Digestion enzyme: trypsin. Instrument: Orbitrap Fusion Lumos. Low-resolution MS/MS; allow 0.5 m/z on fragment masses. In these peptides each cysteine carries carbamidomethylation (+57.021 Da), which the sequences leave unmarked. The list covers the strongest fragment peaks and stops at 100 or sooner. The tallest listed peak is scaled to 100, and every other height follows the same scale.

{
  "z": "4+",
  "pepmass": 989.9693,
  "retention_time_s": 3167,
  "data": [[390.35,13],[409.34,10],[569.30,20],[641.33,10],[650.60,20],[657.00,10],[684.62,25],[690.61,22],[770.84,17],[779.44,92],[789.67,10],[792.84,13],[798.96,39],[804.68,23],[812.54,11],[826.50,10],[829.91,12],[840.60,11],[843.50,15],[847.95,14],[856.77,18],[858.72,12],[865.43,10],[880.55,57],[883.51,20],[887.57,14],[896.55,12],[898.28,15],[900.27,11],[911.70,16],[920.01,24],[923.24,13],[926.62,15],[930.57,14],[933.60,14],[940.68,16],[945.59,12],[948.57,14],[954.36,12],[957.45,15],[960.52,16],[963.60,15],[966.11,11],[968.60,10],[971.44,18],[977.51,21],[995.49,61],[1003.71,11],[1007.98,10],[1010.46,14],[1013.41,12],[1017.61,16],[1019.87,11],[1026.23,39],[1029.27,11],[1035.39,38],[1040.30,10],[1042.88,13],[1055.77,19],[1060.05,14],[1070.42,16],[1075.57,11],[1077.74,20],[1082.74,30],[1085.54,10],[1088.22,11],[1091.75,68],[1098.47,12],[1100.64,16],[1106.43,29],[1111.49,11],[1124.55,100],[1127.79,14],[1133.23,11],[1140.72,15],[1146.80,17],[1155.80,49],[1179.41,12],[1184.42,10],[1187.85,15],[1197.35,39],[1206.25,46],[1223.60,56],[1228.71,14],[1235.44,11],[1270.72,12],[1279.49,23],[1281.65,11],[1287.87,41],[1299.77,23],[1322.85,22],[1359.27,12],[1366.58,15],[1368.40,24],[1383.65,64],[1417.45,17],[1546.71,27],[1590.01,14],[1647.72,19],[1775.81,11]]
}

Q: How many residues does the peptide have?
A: The peptide is 34 residues long.

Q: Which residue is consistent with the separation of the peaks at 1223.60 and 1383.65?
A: Peak-to-peak difference 160.05; matches cysteine (C) with carbamidomethylation, residue mass 160.03.

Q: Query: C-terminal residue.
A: Arginine (R)

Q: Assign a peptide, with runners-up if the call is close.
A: TVHTQKSASCKAPSINQETIQTYCVEDTPICFSR (99%)

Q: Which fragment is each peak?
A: 390.35 y6++; 409.34 y3; 569.30 y4; 650.60 b12++; 779.44 y6; 798.96 b15++; 880.55 y7; 920.01 b17++; 977.51 y8-H2O; 995.49 y8; 1026.23 b19-H2O++; 1035.39 b19++; 1060.05 y17++; 1082.74 b20-H2O++; 1091.75 b20++; 1100.64 b10; 1124.55 y9; 1146.80 b21-H2O++; 1155.80 b21++; 1197.35 b22-H2O++; 1206.25 b22++; 1223.60 y10; 1228.71 b11 or y20-H2O++; 1287.87 b23++; 1299.77 b12; 1366.58 y11-NH3; 1383.65 y11; 1417.45 b25++; 1546.71 y12; 1590.01 b28++; 1647.72 y13; 1775.81 y14

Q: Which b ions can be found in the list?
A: b10, b12, b15, b17, b19, b20, b21, b22, b23, b25 and b28.